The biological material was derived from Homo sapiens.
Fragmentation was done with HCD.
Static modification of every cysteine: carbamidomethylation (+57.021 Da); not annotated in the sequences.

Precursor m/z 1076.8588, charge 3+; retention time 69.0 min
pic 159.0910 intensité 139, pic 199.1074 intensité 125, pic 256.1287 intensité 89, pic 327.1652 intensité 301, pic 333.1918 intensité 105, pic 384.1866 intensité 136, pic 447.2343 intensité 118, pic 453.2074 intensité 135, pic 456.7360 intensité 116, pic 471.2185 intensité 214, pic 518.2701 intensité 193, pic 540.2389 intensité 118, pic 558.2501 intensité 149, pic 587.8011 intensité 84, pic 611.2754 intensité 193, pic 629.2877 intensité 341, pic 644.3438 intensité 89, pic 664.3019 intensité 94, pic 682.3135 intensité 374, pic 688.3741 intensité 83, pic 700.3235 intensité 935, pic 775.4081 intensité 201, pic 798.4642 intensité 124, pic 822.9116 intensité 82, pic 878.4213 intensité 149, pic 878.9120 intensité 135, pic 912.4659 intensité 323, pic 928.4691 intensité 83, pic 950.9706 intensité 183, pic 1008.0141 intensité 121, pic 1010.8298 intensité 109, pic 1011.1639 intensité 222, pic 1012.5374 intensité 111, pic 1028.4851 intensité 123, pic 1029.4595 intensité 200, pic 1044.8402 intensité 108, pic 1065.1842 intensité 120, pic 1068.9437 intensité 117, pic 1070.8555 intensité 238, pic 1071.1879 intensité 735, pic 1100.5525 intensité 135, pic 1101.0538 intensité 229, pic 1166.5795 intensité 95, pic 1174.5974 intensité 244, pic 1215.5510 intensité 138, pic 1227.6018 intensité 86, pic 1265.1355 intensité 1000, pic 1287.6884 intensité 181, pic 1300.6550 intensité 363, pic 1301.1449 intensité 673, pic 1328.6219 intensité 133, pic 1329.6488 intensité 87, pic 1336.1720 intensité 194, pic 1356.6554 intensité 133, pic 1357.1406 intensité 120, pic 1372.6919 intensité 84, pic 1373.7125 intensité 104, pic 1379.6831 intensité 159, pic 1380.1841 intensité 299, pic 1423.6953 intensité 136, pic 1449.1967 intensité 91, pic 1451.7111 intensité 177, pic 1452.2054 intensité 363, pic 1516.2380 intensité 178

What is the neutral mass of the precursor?
That works out to 3227.555 Da: (m/z − 1.00728) × 3.

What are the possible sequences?
1. PTGAGSSAAPTMWLGAQNGWLYVHSAVANWK: almost certain

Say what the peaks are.
333.1918 [y2], 447.2343 [y3], 518.2701 [y4], 688.3741 [y6], 775.4081 [y7], 912.4659 [y8], 456.7360 [y8²⁺], 1174.5974 [y10], 587.8011 [y10²⁺], 1287.6884 [y11], 644.3438 [y11²⁺], 822.9116 [y14²⁺], 950.9706 [y17²⁺], 1100.5525 [y19²⁺], 1265.1355 [y22²⁺], 1300.6550 [y23²⁺], 1336.1720 [y24²⁺], 1379.6831 [y25²⁺], 1451.7111 [y27²⁺], 1010.8298 [y29³⁺], 199.1074 [b2], 256.1287 [b3], 327.1652 [b4], 384.1866 [b5], 471.2185 [b6], 558.2501 [b7], 629.2877 [b8], 700.3235 [b9], 1029.4595 [b12], 1215.5510 [b13], 1328.6219 [b14], 878.4213 [y15-NH3²⁺], 453.2074 [b6-H2O], 540.2389 [b7-H2O], 611.2754 [b8-H2O], 682.3135 [b9-H2O], 1070.8555 [precursor-H2O³⁺], 1071.1879 [precursor-NH3³⁺], 159.0910 [imm. W], 1011.1639 [y29³⁺ isotope], 1101.0538 [y19²⁺ isotope], 1380.1841 [y25²⁺ isotope], 1452.2054 [y27²⁺ isotope]